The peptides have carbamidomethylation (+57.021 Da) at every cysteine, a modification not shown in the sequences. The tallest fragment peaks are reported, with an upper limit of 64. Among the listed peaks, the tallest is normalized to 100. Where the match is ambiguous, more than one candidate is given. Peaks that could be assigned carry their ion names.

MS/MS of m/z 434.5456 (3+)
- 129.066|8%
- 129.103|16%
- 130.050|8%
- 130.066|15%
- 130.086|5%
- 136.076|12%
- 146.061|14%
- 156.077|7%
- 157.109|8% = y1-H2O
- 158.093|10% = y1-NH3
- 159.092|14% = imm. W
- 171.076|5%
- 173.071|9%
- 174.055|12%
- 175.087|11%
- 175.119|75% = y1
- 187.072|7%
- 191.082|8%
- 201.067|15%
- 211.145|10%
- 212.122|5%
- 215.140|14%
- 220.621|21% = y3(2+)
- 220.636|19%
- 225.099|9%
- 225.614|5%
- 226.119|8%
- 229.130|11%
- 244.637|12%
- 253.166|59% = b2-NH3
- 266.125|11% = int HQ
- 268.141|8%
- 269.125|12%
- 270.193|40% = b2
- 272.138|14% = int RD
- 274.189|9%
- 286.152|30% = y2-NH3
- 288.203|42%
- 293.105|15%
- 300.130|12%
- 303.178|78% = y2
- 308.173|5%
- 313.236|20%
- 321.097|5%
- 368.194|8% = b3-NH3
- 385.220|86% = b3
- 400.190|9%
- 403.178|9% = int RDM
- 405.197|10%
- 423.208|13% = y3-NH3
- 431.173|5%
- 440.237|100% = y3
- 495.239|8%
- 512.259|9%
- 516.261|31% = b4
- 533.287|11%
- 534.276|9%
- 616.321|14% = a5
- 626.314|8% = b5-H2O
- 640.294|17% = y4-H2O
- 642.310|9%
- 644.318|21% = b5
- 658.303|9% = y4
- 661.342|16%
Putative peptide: IRDMQW(+31.99)HQR
Probability: 0.90
Mods: dioxidation on W6 | Molecular formula: C54H84N20O16S | Calculated monoisotopic mass: 1300.6095 Da | Precursor mass error: +4.2 ppm | Explained intensity: 60% | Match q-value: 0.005 | From protein: Beta-crystallin B2 (CRYBB2, P43320) | Protein's organism: Homo sapiens

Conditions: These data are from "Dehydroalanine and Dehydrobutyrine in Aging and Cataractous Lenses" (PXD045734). Sample from Homo sapiens. Conditions of this sample: material: lens fiber cells; extract: urea-insoluble fraction; lens region: inner nucleus. Peptides were produced with trypsin as the protease. Tandem mass spectra were obtained on Q Exactive by means of HCD fragmentation.